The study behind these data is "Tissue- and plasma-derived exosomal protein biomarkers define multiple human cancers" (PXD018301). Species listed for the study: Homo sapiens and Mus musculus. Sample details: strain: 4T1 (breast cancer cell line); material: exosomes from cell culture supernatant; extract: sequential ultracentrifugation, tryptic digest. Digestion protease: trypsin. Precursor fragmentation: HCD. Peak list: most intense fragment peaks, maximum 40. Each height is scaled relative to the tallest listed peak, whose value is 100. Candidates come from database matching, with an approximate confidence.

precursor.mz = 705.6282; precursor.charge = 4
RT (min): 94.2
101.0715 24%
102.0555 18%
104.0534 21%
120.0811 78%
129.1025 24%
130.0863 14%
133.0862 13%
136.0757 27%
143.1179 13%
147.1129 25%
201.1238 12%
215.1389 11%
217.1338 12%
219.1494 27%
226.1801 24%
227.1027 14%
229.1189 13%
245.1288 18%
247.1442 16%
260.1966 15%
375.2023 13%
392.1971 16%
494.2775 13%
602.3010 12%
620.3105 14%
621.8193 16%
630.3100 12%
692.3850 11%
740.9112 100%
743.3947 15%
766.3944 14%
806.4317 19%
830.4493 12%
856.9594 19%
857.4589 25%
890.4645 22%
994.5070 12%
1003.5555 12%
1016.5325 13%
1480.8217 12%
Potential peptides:
1) VFQPFFVELTMPYSVIRGEAFTLK, probable
Error: +2.4 ppm
Bond coverage: 10 of 23
From protein: Alpha-2-macroglobulin (A2M, Q7SIH1)
Protein's organism: Bos taurus
Neutral mass: 2818.484 Da
Order not shown by the fragments: V1-F2, P4-F6, V7-E8, Y13-T22
Matched peaks:
740.9112  y13++
120.0811  imm F
219.1494  a2
136.0757  imm Y
147.1129  y1
857.4589  y15++ isotope
101.0715  imm Q
129.1025  y1-H2O
104.0534  imm M
856.9594  y15++
806.4317  y14++
102.0555  imm E
245.1288  internal-PF
247.1442  b2
392.1971  internal-PFF
260.1966  y2
130.0863  y1-NH3
766.3944  b6
620.3105  internal-PFFVE
375.2023  b3
229.1189  internal-VE
494.2775  y13+++
217.1338  internal-PF-CO
201.1238  internal-VE-CO
602.3010  b5-NH3
1480.8217  y13
994.5070  b8
692.3850  y12++
215.1389  internal-LT